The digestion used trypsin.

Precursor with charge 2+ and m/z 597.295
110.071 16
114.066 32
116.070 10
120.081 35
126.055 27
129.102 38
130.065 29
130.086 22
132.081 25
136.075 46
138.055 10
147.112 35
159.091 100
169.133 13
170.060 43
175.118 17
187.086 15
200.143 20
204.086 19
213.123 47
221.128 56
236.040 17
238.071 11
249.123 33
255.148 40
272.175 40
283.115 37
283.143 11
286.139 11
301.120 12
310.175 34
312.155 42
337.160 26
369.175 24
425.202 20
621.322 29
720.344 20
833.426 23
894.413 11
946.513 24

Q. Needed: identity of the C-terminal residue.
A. K, that is, lysine.

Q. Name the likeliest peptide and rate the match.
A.
  WLDGTPVDYK (secure)

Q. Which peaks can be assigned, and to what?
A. y1-H2O at 129.10, y1-NH3 at 130.09, Y immonium at 136.08, y1 at 147.11, W immonium at 159.09, a2 at 272.18, LDG internal at 286.14, y2 at 310.18, PVD internal at 312.16, y3 at 425.20, y5 at 621.32, y8 at 894.41

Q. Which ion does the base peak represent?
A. m/z 159.091: W immonium, the immonium ion of tryptophan.

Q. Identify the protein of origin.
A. Collectin-12 (Colec12, Q4V885), residues 679 to 688.